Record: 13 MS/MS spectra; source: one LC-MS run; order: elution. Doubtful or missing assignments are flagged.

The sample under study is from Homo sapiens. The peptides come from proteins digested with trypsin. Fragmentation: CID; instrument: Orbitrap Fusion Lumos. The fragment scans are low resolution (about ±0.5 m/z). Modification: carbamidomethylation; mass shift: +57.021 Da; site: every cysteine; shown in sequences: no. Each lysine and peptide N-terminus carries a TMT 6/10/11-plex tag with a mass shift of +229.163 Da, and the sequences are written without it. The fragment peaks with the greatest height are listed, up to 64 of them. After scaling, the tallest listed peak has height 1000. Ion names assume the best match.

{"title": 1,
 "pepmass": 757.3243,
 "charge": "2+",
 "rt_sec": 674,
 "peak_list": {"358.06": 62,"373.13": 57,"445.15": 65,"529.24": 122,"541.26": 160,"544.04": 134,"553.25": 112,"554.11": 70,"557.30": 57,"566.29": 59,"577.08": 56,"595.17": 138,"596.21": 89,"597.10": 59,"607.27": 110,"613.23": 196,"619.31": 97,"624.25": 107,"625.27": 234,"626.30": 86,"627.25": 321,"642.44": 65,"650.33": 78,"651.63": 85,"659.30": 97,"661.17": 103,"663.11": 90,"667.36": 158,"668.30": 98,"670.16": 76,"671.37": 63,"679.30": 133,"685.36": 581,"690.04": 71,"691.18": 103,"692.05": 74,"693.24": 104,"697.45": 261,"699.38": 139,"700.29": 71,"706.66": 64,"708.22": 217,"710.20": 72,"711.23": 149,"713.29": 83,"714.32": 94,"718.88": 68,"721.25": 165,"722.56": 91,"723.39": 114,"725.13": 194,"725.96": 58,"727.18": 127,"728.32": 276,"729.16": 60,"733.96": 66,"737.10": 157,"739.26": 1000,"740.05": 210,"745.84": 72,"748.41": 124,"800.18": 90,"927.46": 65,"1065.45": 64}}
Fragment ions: none made
Ranked matches: unassigned

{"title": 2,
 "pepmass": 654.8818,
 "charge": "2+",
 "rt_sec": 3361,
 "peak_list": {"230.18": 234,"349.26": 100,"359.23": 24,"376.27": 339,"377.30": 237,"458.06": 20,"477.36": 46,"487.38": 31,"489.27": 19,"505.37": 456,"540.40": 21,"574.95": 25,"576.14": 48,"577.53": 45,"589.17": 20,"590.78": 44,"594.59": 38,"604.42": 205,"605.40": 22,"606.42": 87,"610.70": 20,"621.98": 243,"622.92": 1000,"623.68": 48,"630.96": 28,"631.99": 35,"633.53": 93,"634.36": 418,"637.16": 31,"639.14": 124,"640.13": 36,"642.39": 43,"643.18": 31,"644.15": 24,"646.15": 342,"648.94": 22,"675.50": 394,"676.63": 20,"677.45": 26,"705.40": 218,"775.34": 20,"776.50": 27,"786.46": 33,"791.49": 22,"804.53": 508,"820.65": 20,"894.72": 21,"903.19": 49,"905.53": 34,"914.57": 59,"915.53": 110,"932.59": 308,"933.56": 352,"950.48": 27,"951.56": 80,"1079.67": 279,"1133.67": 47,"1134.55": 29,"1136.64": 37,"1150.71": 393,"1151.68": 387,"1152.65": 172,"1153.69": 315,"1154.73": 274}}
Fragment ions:
mz,ion
376.27,y(1)
604.42,y(3)
675.50,y(4)
804.53,y(5)
932.59,y(6)
377.30,b(1)
634.36,b(3)
705.40,b(4)
933.56,b(6)
359.23,y(1)-NH3
914.57,y(6)-H2O
349.26,a(1)
477.36,a(2)
606.42,a(3)
677.45,a(4)
776.50,a(5)
905.53,a(6)
505.37,y(2) or b(2)
915.53,b(6)-H2O or y(6)-NH3
646.15,parent-H2O++
605.40,y(3) M+1
676.63,y(4) M+1
Ranked matches:
#1 FQEAVEK | moderate

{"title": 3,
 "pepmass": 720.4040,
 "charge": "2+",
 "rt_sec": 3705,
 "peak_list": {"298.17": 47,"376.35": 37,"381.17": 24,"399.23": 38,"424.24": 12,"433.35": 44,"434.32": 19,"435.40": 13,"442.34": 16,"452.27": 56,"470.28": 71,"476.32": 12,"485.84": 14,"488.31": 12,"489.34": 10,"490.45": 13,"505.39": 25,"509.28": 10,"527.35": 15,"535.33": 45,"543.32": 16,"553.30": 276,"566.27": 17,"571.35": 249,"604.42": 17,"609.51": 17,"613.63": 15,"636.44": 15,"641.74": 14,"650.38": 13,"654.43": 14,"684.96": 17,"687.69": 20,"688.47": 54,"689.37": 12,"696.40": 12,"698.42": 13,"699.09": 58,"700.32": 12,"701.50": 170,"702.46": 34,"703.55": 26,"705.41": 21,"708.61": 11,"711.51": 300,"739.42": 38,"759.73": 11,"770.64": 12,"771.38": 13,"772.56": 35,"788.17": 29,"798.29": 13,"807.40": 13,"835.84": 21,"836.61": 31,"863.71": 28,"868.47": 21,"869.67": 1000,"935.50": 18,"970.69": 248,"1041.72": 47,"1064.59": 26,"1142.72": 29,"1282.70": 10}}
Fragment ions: none made
Ranked matches: not identified

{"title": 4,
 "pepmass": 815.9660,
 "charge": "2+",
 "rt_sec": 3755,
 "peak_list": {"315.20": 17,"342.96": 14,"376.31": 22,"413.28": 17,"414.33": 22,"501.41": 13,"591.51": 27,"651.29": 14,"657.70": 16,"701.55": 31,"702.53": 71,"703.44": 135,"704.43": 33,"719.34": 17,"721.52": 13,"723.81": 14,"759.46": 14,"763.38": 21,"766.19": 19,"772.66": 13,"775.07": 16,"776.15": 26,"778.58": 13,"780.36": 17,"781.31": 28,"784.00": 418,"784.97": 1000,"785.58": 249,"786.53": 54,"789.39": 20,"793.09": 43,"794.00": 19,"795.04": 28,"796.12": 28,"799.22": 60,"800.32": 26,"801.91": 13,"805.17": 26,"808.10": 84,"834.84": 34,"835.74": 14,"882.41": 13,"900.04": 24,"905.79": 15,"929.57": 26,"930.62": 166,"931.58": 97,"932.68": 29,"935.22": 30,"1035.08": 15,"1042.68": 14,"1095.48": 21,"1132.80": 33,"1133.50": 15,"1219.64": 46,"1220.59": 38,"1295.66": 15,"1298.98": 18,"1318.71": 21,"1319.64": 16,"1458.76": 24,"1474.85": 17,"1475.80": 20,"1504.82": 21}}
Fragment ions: none made
Ranked matches: unknown

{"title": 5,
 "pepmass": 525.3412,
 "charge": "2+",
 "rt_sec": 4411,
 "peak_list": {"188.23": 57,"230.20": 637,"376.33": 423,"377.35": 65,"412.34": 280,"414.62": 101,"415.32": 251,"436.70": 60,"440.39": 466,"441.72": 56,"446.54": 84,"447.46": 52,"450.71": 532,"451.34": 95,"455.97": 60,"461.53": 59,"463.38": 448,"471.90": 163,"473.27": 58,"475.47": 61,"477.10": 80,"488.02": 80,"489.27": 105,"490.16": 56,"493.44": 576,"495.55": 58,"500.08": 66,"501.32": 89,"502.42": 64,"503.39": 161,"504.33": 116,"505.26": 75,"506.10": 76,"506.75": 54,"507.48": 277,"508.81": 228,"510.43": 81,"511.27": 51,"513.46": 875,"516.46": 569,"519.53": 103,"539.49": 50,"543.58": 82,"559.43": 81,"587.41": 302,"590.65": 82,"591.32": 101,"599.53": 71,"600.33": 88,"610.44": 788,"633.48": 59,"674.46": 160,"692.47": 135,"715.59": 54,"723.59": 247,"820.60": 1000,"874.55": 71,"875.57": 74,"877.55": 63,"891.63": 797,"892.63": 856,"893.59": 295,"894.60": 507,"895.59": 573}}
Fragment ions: none made
Ranked matches: no reliable match

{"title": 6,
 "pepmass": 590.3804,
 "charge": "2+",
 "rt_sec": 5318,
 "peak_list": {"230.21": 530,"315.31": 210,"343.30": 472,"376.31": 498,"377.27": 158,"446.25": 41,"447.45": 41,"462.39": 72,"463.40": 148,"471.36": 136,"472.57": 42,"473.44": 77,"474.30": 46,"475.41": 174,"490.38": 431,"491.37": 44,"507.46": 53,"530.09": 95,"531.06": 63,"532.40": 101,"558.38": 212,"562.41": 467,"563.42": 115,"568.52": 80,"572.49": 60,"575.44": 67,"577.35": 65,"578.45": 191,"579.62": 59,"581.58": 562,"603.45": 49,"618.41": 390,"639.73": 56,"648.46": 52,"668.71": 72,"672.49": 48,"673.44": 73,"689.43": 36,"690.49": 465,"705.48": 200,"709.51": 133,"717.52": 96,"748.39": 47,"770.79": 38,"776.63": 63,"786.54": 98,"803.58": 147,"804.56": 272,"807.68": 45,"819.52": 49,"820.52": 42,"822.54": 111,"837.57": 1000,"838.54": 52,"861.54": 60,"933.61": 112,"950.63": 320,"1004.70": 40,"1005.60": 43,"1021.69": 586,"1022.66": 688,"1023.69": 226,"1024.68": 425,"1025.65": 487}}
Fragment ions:
mz,ion
376.31,y(1)
475.41,y(2)
532.40,y(3)
603.45,y(4)
690.49,y(5)
803.58,y(6)
377.27,b(1)
490.38,b(2)
577.35,b(3)
648.46,b(4)
705.48,b(5)
804.56,b(6)
672.49,y(5)-H2O
673.44,y(5)-NH3
462.39,a(2)
776.63,a(6)
786.54,b(6)-H2O or y(6)-NH3
581.58,parent-H2O++
491.37,b(2) M+1
Ranked matches:
#1 FLSAGVK | strong
PTMs: only the fixed ones; Cleavages seen: 6 of 6; From protein: Carbohydrate sulfotransferase 12 (CHST12, Q9NRB3); Stretches of unproven order: none

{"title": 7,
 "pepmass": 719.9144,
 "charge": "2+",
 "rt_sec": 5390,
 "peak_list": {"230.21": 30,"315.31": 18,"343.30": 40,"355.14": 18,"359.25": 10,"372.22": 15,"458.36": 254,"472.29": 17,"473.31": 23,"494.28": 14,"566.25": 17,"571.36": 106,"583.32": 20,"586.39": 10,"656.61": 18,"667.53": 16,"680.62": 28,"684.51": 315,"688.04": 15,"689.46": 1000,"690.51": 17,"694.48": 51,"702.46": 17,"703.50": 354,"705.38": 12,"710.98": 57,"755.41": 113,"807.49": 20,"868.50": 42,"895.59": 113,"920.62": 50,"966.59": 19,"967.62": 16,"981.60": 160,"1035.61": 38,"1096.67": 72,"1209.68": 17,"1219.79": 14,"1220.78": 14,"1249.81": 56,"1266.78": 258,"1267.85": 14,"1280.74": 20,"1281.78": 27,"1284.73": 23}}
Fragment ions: none made
Ranked matches: unassigned

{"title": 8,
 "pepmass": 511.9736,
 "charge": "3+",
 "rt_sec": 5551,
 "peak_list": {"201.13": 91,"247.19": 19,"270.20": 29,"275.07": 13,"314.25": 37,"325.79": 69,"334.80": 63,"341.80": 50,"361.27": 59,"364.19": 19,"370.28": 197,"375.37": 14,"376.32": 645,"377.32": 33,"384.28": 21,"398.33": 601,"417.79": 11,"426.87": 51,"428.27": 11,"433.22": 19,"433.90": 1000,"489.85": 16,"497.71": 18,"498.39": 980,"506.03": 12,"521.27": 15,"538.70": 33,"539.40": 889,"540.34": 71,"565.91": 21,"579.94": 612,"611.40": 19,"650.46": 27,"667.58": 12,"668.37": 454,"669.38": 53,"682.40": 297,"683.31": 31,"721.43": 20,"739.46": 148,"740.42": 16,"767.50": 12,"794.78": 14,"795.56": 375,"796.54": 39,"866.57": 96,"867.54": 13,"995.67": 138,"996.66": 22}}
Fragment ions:
mz,ion
376.32,y(1)
539.40,y(2)
270.20,y(2)++
668.37,y(3)
334.80,y(3)++
739.46,y(4)
370.28,y(4)++
426.87,y(5)++
682.40,b(5)
341.80,b(5)++
795.56,b(6)
398.33,b(6)++
866.57,b(7)
433.90,b(7)++
995.67,b(8)
498.39,b(8)++
579.94,b(9)++
650.46,y(3)-H2O
377.32,y(1) M+1
540.34,y(2) M+1
669.38,y(3) M+1
683.31,b(5) M+1
740.42,y(4) M+1
796.54,b(6) M+1
867.54,b(7) M+1
996.66,b(8) M+1
Ranked matches:
#1 PNLGAIAEYK | strong
PTMs: only the fixed ones; Cleavages seen: 5 of 9; Stretches of unproven order: P1-A5

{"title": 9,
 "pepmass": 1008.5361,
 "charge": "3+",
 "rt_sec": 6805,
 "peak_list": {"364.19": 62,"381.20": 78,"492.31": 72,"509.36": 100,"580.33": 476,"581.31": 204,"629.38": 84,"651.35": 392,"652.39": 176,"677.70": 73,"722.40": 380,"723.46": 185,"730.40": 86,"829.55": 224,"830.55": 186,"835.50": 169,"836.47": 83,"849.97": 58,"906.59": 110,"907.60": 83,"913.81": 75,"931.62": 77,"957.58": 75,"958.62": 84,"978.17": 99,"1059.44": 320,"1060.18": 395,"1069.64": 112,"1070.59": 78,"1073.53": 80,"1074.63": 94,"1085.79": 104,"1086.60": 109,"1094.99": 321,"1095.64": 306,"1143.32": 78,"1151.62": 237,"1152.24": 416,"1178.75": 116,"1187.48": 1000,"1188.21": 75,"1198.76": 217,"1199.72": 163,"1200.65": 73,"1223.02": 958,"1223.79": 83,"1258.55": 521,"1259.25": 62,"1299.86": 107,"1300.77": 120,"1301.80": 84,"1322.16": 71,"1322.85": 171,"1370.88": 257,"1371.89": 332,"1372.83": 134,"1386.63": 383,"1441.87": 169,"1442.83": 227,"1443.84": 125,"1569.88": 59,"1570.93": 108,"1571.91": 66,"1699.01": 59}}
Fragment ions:
mz,ion
1299.86,y(12)
1370.88,y(13)
1441.87,y(14)
1570.93,y(15)
629.38,y(4)-H2O
1151.62,b(22)-H2O++
1571.91,y(15) M+1
Ranked matches:
#1 MYGDIFNATGGPEAAVGSALAPGATVK | weak

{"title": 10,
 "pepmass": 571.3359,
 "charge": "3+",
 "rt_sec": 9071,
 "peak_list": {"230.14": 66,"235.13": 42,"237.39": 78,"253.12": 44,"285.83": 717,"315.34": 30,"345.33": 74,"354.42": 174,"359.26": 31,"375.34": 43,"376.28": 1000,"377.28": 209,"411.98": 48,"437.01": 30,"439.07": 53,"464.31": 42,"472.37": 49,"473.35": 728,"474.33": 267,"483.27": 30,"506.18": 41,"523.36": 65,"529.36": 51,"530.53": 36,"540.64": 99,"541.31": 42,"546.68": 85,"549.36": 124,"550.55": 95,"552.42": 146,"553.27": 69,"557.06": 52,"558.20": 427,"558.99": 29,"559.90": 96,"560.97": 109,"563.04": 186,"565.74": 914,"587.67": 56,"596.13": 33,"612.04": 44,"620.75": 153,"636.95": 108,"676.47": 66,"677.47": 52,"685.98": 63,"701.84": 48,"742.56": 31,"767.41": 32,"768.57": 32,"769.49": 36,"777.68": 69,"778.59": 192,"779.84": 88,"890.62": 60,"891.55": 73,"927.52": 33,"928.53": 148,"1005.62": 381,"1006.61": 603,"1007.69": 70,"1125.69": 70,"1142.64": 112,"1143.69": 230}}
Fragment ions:
mz,ion
376.28,y(1)
473.35,y(2)
285.83,y(3)++
354.42,y(4)++
411.98,y(5)++
529.36,b(2)
890.62,b(5)
1005.62,b(6)
1142.64,b(7)
620.75,b(8)++
359.26,y(1)-NH3
552.42,y(3)-H2O
563.04,b(7)-H2O++
315.34,a(1)
565.74,parent-H2O+++
377.28,y(1) M+1
474.33,y(2) M+1
553.27,y(3)-H2O M+1
Ranked matches:
#1 LWFTLDHPPK | strong
PTMs: only the fixed ones; Cleavages seen: 6 of 9; From protein: NADH-cytochrome b5 reductase 1 (CYB5R1, Q9UHQ9); Stretches of unproven order: L1-W2, F3-L5

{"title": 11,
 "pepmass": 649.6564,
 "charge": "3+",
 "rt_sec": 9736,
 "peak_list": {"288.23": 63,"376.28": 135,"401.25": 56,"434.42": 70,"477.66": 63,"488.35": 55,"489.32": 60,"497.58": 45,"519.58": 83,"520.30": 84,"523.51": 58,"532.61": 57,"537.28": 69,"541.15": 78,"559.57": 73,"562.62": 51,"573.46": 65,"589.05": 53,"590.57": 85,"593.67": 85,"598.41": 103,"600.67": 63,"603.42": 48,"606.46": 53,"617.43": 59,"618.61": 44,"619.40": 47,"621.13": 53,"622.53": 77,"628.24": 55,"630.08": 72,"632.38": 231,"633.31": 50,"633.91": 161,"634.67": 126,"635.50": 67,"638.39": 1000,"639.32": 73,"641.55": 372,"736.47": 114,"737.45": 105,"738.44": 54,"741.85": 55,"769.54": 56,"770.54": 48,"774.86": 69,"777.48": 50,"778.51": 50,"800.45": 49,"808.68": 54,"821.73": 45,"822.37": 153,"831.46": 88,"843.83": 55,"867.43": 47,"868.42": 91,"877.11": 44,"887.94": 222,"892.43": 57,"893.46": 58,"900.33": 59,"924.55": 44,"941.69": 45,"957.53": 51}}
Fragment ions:
mz,ion
288.23,y(2)
401.25,y(3)
488.35,y(4)
617.43,y(5)
777.48,y(6)
892.43,y(7)
606.46,y(10)++
573.46,b(3)
736.47,b(4)
867.43,b(5)
519.58,b(7)-H2O++
Ranked matches:
#1 VPFYMSTDCESILR | strong
PTMs: only the fixed ones; Cleavages seen: 9 of 13; From protein: MAP/microtubule affinity-regulating kinase 4 (MARK4, Q96L34); Stretches of unproven order: V1-F3, S6-T7, L13-R14

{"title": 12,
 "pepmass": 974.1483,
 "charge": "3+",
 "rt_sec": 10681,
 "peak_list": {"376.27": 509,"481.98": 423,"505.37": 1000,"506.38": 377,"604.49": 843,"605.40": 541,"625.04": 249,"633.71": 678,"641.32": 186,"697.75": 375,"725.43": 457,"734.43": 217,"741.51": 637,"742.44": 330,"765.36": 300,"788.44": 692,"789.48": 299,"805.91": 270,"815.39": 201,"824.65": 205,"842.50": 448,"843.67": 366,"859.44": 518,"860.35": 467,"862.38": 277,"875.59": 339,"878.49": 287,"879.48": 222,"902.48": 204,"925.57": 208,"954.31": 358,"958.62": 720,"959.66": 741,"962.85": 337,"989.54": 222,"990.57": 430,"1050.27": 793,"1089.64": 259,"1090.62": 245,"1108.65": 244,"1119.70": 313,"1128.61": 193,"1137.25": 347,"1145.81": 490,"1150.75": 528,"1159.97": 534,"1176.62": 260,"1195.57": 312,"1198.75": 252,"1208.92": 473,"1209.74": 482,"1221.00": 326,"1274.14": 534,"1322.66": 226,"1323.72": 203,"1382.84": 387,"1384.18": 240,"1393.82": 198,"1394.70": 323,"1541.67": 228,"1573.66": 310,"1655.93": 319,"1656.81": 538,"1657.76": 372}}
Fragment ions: none made
Ranked matches: unassigned

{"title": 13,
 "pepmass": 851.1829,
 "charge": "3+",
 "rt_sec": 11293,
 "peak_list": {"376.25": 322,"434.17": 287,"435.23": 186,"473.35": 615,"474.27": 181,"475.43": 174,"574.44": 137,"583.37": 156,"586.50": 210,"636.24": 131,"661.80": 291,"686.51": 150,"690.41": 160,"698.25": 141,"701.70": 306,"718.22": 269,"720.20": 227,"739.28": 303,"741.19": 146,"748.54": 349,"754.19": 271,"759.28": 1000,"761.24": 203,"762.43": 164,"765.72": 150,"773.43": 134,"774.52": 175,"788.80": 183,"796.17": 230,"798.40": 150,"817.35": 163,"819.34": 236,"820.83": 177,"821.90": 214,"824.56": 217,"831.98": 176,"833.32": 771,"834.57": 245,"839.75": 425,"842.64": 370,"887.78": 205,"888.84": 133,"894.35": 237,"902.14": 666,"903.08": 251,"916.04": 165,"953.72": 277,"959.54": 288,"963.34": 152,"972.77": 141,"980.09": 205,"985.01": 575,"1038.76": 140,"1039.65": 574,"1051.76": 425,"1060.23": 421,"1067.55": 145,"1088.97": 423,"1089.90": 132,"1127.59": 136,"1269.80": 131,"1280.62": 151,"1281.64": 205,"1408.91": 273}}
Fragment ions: none made
Ranked matches: no peptide assigned